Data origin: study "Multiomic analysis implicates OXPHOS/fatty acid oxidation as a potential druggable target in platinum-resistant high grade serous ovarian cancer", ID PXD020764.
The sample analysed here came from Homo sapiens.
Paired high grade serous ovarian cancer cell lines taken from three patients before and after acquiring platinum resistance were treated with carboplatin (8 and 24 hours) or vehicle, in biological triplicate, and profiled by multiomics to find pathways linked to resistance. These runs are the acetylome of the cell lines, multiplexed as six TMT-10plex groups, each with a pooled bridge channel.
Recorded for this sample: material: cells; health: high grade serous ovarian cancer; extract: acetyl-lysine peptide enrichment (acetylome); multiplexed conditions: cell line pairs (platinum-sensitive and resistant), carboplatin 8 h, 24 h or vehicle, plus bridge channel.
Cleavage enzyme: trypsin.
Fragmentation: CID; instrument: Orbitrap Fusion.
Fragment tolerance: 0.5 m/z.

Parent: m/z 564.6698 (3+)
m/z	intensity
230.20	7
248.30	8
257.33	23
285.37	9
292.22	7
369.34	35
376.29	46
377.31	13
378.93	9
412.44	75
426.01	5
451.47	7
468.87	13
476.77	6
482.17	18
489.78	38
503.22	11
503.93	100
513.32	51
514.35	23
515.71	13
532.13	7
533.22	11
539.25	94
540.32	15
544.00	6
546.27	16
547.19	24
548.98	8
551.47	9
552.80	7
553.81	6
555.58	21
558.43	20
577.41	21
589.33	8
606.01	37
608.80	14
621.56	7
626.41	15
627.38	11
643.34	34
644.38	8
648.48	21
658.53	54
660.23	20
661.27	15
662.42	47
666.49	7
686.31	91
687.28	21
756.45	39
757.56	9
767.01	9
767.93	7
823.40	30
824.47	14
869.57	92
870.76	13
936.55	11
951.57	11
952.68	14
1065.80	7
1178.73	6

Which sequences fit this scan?
[TMT6plex]-LNWILHFGLPPR
Probability: 99%

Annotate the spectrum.
y3 at 369.34, y7^2 at 412.44, y8^2 at 468.87, y4 at 482.17, b6^2 at 503.93, y5 at 539.25, y5+i at 540.32, b7^2 at 577.41, b8^2 at 606.01, b3 at 643.34, b3+i at 644.38, b9^2 at 662.42, y11-H2O^2 at 666.49, y6 at 686.31, y6+i at 687.28, b4 at 756.45, b4+i at 757.56, y7 at 823.40, y7+i at 824.47, b5 at 869.57, b5+i at 870.76, y8 at 936.55